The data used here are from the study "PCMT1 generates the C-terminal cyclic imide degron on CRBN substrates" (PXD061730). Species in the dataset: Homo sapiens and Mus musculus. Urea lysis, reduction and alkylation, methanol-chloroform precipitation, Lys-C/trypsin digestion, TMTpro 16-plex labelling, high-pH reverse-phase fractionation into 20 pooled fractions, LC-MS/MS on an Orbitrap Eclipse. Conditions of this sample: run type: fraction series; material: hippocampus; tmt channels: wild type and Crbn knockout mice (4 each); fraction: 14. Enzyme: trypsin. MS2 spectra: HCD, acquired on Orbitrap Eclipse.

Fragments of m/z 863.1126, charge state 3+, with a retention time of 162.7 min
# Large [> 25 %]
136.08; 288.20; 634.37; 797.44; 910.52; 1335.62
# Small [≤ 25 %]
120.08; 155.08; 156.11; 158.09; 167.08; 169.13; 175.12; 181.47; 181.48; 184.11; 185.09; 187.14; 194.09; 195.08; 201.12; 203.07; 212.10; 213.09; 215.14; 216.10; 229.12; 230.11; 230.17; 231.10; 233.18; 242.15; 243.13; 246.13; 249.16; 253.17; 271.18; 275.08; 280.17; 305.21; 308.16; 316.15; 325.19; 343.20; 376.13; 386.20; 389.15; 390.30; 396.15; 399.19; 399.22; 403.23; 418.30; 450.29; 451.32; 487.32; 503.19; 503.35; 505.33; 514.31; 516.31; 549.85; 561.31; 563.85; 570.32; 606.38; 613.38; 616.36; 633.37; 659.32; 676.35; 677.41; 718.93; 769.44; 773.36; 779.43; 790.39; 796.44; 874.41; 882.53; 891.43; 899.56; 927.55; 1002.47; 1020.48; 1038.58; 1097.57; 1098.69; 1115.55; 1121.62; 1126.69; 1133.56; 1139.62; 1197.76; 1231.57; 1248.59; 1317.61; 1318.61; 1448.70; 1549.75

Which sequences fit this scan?
[+304.2071]-ISEYLQTISDLETNC[+57.0215]LDLR, 99%

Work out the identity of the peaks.
y1 at 175.12, y2 at 288.20, y3 at 403.23, y4 at 516.31, y5 at 676.35, y6 at 790.39, y7 at 891.43, y8 at 1020.48, y9 at 1133.56, y10 at 1248.59, y11 at 1335.62, y12 at 1448.70, y13 at 1549.75, b1 at 418.30, b2 at 505.33, b3 at 634.37, b4 at 797.44, b5 at 910.52, b6 at 1038.58, b7 at 1139.62, y1-NH3 at 158.09, y2-NH3 at 271.18, y3-NH3 at 386.20, y5-NH3 at 659.32, y6-NH3 at 773.36, y7-NH3 at 874.41, y8-H2O at 1002.47, y9-H2O at 1115.55, y10-NH3 at 1231.57, y11-H2O at 1317.61, y11-NH3 at 1318.61, b2-H2O at 487.32, b3-H2O at 616.36, b4-H2O at 779.43, b7-H2O at 1121.62, a1 at 390.30, a3 at 606.38, a4 at 769.44, a5 at 882.53, int. TI-CO at 187.14, int. IS at 201.12, int. SD at 203.07, int. QT-H2O at 212.10, int. ET-H2O at 213.09, int. TI at 215.14, int. TN at 216.10, int. DL at 229.12, int. QT at 230.11, int. ET at 231.10, int. LQ at 242.15, int. LE at 243.13, int. NC[+57.0215] at 275.08, int. ISD at 316.15, int. LQT-H2O at 325.19, int. LQT at 343.20, int. TNC[+57.0215] at 376.13, int. C[+57.0215]LD at 389.15, int. NC[+57.0215]LD at 503.19, immonium Y at 136.08, cleaved tag at 305.21

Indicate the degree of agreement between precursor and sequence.
With a calculated m/z of 863.1130, the error comes to -0.5 ppm.